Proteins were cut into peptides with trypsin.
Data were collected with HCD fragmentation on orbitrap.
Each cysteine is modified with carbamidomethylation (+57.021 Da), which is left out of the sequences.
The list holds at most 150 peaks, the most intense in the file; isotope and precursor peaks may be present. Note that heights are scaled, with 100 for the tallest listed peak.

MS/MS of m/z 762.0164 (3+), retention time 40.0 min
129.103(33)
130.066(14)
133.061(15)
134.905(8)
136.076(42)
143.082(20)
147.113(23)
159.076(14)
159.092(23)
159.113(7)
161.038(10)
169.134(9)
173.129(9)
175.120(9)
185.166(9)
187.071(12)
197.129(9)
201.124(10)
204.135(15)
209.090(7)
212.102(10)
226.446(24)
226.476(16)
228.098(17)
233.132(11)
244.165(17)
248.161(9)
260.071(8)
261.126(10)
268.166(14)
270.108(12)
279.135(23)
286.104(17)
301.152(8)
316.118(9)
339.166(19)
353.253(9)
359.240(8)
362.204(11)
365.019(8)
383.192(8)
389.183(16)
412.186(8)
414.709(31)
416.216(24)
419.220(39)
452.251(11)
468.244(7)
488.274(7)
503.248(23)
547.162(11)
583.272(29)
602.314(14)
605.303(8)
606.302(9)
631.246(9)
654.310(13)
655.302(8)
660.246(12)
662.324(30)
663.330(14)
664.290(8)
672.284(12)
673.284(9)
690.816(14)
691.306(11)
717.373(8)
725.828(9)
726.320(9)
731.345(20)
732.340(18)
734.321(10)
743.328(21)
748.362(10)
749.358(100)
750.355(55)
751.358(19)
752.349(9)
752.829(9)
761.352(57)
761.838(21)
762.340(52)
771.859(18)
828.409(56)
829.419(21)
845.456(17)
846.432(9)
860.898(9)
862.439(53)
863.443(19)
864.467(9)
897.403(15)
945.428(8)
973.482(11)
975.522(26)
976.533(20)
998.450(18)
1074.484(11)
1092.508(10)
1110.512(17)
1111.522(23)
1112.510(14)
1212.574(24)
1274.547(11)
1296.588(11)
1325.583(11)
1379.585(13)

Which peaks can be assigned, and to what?
147.113 -> y1 +K, 204.135 -> y2 +G, 416.216 -> y4 +PD, 503.248 -> y5 +S, 602.314 -> y6 +V, 731.345 -> y7 +E, 828.409 -> y8 +P, 414.709 -> y8^2, 1074.484 -> y10 +DM, 1274.547 -> y12 +AE, 187.071 -> b2 +GE, 316.118 -> b3 +E, 672.284 -> b7, 743.328 -> b8 +A, 897.403 -> b10 +PG, 1325.583 -> b14, 129.103 -> y1-18, 301.152 -> y3-18, 159.076 -> a2, 268.166 -> internal VAP, 270.108 -> internal PDG, 468.244 -> internal PGLAE, 583.272 -> internal PGLAED, 673.284 -> b7 iso1, 829.419 -> y8 iso1

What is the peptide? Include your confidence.
GEEGAEVAPGLAEDMPEVSPDGK (confidence 0.99)

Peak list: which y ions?
y1, y2, y4, y5, y6, y7, y8, y10 and y12.